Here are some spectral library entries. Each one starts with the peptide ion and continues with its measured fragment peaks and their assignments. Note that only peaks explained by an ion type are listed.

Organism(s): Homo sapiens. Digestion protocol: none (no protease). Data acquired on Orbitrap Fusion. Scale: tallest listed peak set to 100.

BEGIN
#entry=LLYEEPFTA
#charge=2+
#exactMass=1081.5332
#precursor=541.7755
#m/z (Th);Relative intensity (%);assignment
86.096;82;L/I immonium
90.055;15;y1+
120.081;30;F immonium
136.076;46;Y immonium
173.092;10;y2-H2O+
191.103;60;y2+
199.181;40;a2+
217.134;14;internal-PF-CO
227.176;29;b2+
245.129;19;internal-PF
259.093;7;internal-EE
265.119;11;internal-YE-CO
293.114;19;internal-YE
320.161;6;y3-H2O+
346.177;13;internal-PFT
417.214;26;y4-H2O+
422.156;13;internal-YEE
435.225;42;y4+
519.283;11;b4+
535.241;10;internal-LYEE
620.331;11;a5+
648.325;53;b5+
745.379;17;b6+
838.363;28;y7-H2O+
856.367;15;y7+
892.446;100;b7+
965.499;14;a8+
975.479;10;b8-H2O+
993.491;94;b8+
END
Estimated confidence: secure, 99%

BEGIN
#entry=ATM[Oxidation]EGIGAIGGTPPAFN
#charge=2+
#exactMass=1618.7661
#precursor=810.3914
#m/z (Th);Relative intensity (%);assignment
120.080;11;F immonium
133.061;4;y1+
169.097;4;internal-PA
173.092;8;b2+
195.113;4;internal-PP
249.090;4;internal-TM[Oxidation]
266.150;7;internal-PPA
277.086;5;internal-M[Oxidation]E
280.129;11;y2+
413.218;4;internal-PPAF
448.219;4;y4+
506.191;4;b5+
528.246;13;y5-NH3+
545.272;100;y5+
601.267;3;b6-H2O+
619.277;12;b6+
628.311;7;y6-H2O+
658.289;3;b7-H2O+
676.301;6;b7+
703.339;5;y7+
729.324;3;b8-H2O+
747.335;15;b8+
760.361;40;y8+
842.403;4;b9-H2O+
860.419;44;b9+
873.448;10;y9+
1001.505;20;y11+
1057.496;10;b12-H2O+
1075.510;55;b12+
1322.648;4;b15-H2O+
1340.652;16;b15+
1487.720;17;b16+
END
Estimated confidence: secure, 99%